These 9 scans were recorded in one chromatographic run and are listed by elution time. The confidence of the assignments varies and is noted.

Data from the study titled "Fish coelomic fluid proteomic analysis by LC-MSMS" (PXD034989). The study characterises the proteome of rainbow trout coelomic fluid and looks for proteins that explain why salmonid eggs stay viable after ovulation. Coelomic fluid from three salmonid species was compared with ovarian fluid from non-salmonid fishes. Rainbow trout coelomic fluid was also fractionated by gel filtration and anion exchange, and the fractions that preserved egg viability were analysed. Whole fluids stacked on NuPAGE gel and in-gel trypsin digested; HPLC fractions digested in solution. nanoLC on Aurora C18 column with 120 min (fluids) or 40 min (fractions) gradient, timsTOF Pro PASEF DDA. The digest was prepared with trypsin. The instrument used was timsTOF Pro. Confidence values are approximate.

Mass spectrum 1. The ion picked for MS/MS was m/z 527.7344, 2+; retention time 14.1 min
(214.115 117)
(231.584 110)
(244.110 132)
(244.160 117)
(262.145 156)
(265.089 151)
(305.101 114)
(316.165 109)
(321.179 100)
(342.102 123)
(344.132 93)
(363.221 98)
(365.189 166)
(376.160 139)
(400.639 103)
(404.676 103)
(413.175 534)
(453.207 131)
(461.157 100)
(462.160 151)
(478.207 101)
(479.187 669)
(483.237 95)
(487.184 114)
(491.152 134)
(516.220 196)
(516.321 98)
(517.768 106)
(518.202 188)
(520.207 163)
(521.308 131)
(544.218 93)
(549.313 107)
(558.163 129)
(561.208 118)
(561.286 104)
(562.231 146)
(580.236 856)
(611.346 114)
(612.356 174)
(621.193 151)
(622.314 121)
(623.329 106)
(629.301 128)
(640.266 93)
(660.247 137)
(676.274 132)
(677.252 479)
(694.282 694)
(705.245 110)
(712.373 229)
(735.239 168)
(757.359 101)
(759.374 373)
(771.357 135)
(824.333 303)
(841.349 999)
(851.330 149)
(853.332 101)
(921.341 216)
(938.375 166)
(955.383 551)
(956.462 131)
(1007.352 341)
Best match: VNFNTC[+57.0215]DGK
Chance of being right: 99%
Precursor error: -0.7 ppm | Explained intensity: 46% | Residues the ladder does not order: C6-D7, G8-K9
Fragment matches: {"b2": 214.115, "y4-NH3^2": 231.584, "NFN internal": 376.160, "y4-NH3": 462.160, "y8^2": 478.207, "y4": 479.187, "NTC[+57.0215]D internal": 491.152, "y5-H2O": 562.231, "y5": 580.236, "y6-H2O": 676.274, "y6-NH3": 677.252, "y6": 694.282, "y7-NH3": 824.333, "y7": 841.349, "b7": 851.330, "y8-NH3": 938.375, "y8": 955.383}

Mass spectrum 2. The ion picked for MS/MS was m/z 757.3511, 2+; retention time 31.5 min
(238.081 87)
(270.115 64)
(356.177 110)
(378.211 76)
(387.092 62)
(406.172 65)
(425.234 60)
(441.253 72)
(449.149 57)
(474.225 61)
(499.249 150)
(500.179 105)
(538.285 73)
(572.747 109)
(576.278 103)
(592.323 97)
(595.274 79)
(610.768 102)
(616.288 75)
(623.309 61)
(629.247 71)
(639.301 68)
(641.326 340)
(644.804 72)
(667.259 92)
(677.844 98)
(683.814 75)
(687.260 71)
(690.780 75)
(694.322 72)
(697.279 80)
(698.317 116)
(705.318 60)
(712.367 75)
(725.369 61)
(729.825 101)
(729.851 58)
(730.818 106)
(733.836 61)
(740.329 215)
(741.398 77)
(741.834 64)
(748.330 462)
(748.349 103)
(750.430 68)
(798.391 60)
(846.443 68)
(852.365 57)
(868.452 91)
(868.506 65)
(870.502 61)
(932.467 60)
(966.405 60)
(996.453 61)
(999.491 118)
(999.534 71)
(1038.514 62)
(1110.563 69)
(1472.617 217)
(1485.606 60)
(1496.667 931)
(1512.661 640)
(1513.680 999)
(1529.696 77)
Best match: QC[+57.0215]DLEQVHLDEK
Chance of being right: 90%
Precursor error: -0.1 ppm | Explained intensity: 13% | Residues the ladder does not order: Q1-D3, Q6-V7, H8-K12
Fragment matches: {"b3-NH3": 387.092, "y8^2": 499.249, "b4-NH3": 500.179, "b10-H2O^2": 610.768, "y5-H2O": 623.309, "y5": 641.326, "prec-H2O^2": 748.349, "y7": 868.452, "y9": 1110.563}

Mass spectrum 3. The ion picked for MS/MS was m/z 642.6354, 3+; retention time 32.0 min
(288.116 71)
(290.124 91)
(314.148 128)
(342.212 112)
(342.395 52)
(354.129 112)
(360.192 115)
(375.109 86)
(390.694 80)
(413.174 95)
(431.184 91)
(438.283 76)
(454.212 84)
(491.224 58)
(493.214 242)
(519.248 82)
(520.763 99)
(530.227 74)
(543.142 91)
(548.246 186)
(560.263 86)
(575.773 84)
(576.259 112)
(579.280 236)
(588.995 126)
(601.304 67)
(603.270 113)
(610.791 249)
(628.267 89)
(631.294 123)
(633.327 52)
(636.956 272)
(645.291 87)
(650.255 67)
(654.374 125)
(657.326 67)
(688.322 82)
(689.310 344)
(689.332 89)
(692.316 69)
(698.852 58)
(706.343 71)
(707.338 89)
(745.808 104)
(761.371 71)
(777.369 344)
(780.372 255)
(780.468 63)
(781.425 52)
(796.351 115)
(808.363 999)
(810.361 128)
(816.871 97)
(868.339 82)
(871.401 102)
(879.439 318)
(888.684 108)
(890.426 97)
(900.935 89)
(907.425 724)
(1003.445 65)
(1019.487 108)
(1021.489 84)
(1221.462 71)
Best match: DRFEPYVNQAQSGTGEK
Chance of being right: 90%
Precursor error: -3.7 ppm | Explained intensity: 55% | Residues the ladder does not order: D1-E4, Q11-K17
Fragment matches: {"b5-H2O^2": 314.148, "PYV internal": 360.192, "b7^2": 454.212, "b4-H2O": 530.227, "b4": 548.246, "y6-H2O": 560.263, "b10^2": 610.791, "b5-NH3": 628.267, "prec-NH3^3": 636.956, "b5": 645.291, "y7-H2O": 688.322, "y7-NH3": 689.310, "y7": 706.343, "y8": 777.369, "a6": 780.372, "b6": 808.363, "b15-H2O^2": 816.871, "a7": 879.439, "b7": 907.425, "b8-H2O": 1003.445, "y10": 1019.487, "b8": 1021.489}

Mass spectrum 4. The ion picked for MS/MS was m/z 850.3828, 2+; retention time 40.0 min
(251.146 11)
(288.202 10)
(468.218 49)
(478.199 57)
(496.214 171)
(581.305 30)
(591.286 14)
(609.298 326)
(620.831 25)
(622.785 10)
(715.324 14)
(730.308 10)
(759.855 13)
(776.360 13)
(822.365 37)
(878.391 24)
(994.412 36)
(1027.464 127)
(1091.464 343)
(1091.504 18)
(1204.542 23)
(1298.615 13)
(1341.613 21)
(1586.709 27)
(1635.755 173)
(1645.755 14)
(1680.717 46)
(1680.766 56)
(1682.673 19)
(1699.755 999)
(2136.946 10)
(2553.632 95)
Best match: [+42.0106]-AGTSHIPGDEM[+15.9949]EELR
Chance of being right: 99%
Precursor error: -0.5 ppm | Explained intensity: 81% | Residues the ladder does not order: G2-S4, G8-D9, E10-E13, L14-R15
Fragment matches: {"y2": 288.202, "a5": 468.218, "b5-H2O": 478.199, "b5": 496.214, "a6": 581.305, "b6-H2O": 591.286, "b6": 609.298, "y6": 822.365, "b9": 878.391, "y8": 994.412, "y9-CH4SO": 1027.464, "y9": 1091.464, "y10": 1204.542, "y11": 1341.613, "y14": 1586.709, "prec": 1699.755}

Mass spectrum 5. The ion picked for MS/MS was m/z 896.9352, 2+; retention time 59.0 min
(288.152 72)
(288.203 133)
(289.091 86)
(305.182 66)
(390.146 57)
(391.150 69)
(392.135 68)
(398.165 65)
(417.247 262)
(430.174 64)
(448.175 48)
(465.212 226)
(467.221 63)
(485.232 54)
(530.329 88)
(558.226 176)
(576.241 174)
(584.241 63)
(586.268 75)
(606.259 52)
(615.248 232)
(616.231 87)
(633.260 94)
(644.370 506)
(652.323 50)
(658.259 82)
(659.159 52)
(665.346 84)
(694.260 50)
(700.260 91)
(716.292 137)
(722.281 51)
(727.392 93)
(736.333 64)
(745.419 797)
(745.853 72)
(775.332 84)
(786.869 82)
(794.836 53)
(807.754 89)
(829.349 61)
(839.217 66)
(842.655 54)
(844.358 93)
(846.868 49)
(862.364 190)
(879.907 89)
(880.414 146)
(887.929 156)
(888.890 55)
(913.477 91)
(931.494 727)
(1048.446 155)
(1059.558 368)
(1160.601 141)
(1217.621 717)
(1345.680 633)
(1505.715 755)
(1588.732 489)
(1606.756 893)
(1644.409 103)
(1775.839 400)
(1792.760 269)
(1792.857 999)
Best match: SVTC[+57.0215]QGTQWTNLELR
Chance of being right: 99%
Precursor error: -0.9 ppm | Explained intensity: 74% | Residues the ladder does not order: S1-V2, L14-R15
Fragment matches: {"b3": 288.152, "y2": 288.203, "y3": 417.247, "b4-H2O": 430.174, "y4": 530.329, "b5-H2O": 558.226, "b5": 576.241, "b6-H2O": 615.248, "b6-NH3": 616.231, "b6": 633.260, "y5": 644.370, "b7-H2O": 716.292, "y6": 745.419, "b8-H2O": 844.358, "b8": 862.364, "prec-H2O^2": 887.929, "y7-H2O": 913.477, "y7": 931.494, "b9": 1048.446, "y8": 1059.558, "y9": 1160.601, "y10": 1217.621, "y11": 1345.680, "y12": 1505.715, "y13-H2O": 1588.732, "y13": 1606.756, "prec": 1792.857}

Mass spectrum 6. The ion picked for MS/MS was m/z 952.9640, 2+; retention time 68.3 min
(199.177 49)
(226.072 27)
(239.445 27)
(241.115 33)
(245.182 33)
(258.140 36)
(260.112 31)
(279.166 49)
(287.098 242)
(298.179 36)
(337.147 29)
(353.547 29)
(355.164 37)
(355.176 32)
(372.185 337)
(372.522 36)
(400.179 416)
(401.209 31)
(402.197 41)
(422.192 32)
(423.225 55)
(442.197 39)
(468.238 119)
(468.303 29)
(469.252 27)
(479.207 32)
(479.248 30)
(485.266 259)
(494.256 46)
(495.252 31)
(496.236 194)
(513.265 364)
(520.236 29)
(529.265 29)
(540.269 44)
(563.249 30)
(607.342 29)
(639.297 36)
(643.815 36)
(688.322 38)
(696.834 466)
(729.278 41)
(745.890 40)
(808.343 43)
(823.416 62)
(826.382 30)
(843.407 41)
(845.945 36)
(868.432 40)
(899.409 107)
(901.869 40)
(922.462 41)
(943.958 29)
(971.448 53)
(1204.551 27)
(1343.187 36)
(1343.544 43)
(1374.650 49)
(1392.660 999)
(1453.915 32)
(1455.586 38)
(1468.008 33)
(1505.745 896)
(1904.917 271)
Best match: DGNILPDTQQTDLAFEK
Chance of being right: 99%
Precursor error: -1.5 ppm | Explained intensity: 75% | Residues the ladder does not order: D1-N3, P6-T8, T11-D12, F15-K17
Fragment matches: {"y2-H2O": 258.140, "b3": 287.098, "a4": 372.185, "b4": 400.179, "y3": 423.225, "a5": 485.266, "y4": 494.256, "b5-H2O": 495.252, "b5-NH3": 496.236, "b5": 513.265, "y9^2": 540.269, "y5": 607.342, "y11-H2O^2": 639.297, "y12-NH3^2": 688.322, "y12^2": 696.834, "y7": 823.416, "b8": 826.382, "prec-H2O^2": 943.958, "y12-H2O": 1374.650, "y12": 1392.660, "y13": 1505.745, "prec": 1904.917}

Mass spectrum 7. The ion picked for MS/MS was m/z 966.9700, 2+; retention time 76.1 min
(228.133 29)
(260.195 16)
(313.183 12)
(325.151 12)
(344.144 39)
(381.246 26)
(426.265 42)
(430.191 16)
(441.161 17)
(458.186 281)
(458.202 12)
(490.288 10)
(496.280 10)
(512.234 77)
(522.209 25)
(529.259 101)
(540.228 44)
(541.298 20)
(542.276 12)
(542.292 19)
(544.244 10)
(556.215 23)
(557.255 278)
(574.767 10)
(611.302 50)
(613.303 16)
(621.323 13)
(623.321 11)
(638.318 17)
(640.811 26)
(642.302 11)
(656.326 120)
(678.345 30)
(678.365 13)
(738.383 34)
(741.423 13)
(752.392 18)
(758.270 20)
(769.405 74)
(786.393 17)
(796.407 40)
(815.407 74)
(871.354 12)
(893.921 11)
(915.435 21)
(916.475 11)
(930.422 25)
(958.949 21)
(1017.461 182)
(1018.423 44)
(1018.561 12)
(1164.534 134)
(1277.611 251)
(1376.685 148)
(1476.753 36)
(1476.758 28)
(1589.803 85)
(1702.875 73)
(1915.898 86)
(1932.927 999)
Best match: DDLNVVLFSDHGMTELK
Chance of being right: 50%
Not ruled out: DDINVVLFSDHGMTELK, 50%
Fragment matches, taking the likeliest candidate: {"LN internal": 228.133, "y2": 260.195, "NVV internal": 313.183, "b3": 344.144, "a4": 430.191, "b4-NH3": 441.161, "b4": 458.186, "y4": 490.288, "a5": 529.259, "b5-NH3": 540.228, "b5": 557.255, "y5": 621.323, "b6-H2O": 638.318, "b6": 656.326, "y6": 678.345, "y13^2": 738.383, "b7-NH3": 752.392, "b7": 769.405, "y14-H2O^2": 786.393, "y7": 815.407, "b16^2": 893.921, "b8": 916.475, "y8": 930.422, "y9": 1017.461, "y10": 1164.534, "y11": 1277.611, "y12": 1376.685, "y14": 1589.803, "y15": 1702.875, "prec": 1932.927}

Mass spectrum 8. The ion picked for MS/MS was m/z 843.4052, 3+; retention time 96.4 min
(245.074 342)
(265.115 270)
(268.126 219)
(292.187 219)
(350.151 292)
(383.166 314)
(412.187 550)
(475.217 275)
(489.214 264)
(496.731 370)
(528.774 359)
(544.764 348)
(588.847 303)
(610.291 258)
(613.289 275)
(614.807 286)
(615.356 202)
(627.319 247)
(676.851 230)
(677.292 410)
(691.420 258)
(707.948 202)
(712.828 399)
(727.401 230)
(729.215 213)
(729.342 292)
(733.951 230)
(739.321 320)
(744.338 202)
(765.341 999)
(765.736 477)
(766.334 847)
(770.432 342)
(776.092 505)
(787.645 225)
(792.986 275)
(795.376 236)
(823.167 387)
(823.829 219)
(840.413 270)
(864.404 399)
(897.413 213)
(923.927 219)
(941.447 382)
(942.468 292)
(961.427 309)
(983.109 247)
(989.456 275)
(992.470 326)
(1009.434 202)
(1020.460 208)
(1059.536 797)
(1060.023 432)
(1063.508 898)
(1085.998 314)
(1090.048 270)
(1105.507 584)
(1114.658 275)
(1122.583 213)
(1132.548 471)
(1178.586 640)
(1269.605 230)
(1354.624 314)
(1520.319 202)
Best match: TYFPETWIWQLAQVDETGSTR
Chance of being right: 90%
Precursor error: -3.2 ppm | Explained intensity: 24% | Residues the ladder does not order: T1-Y2, P4-T6, W7-L11, D15-R21
Fragment matches: {"b2": 265.115, "y7^2": 383.166, "b3": 412.187, "FPET internal": 475.217, "y9^2": 496.731, "b6": 739.321, "y7": 765.341, "y8": 864.404, "y9": 992.470, "y10": 1063.508, "y19^2": 1132.548}

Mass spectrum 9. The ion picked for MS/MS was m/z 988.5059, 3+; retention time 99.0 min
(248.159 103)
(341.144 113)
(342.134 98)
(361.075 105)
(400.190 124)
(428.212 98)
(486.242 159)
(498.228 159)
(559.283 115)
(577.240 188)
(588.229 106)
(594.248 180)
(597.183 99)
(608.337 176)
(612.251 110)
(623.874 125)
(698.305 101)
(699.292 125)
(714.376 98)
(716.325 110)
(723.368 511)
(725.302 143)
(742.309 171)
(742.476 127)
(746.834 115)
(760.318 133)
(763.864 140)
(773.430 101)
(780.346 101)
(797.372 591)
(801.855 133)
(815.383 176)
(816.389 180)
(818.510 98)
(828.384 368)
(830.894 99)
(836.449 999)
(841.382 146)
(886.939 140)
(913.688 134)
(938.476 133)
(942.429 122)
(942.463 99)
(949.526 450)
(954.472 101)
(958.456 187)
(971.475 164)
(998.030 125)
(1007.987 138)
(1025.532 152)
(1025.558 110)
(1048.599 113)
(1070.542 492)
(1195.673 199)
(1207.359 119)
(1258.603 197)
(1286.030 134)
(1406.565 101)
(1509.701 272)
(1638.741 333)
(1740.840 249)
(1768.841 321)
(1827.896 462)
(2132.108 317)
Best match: QIDAGSGSVVGVNNNNEIFVLIDNVFTK
Chance of being right: 90%
Precursor error: -2.6 ppm | Explained intensity: 53% | Residues the ladder does not order: Q1-A4, G5-S8, N13-I18, N24-F26, T27-K28
Fragment matches: {"y2": 248.159, "b4": 428.212, "y5": 608.337, "b7-NH3": 612.251, "b8-H2O": 698.305, "b8-NH3": 699.292, "b8": 716.325, "y6": 723.368, "b9-H2O": 797.372, "b9": 815.383, "b9 13C": 816.389, "y7": 836.449, "y16-H2O^2": 938.476, "y8": 949.526, "b11": 971.475, "y18^2": 1025.532, "y9": 1048.599, "b12": 1070.542, "y10": 1195.673, "b16-NH3": 1509.701, "b17-NH3": 1638.741, "a18": 1740.840, "b18": 1768.841, "y19-NH3": 2132.108}